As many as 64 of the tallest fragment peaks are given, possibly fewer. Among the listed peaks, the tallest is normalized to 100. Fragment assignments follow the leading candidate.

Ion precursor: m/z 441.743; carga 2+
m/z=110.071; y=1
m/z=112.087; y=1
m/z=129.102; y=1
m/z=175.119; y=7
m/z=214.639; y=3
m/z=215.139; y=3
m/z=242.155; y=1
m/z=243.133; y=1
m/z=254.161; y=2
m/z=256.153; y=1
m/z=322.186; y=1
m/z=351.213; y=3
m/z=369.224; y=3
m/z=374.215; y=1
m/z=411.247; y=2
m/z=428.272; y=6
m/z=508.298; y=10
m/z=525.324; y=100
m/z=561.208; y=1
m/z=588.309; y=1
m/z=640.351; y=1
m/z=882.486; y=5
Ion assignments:
112.087  imm. R-NH3
175.119  y1
215.139  a2
243.133  b2
254.161  internal PR
351.213  internal PPR
411.247  y3-NH3
428.272  y3
508.298  y4-NH3
525.324  y4
640.351  y5
Peptide: IEDPPRR [0.99]
Backbone bonds with an ion: 4 of 6 | Measured neutral mass: 881.471 Da

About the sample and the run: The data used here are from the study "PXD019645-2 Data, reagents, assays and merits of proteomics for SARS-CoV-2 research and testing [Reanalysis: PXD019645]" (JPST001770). Proteins were proteolysed with trypsin. Instrument for these spectra: Orbitrap Fusion Lumos.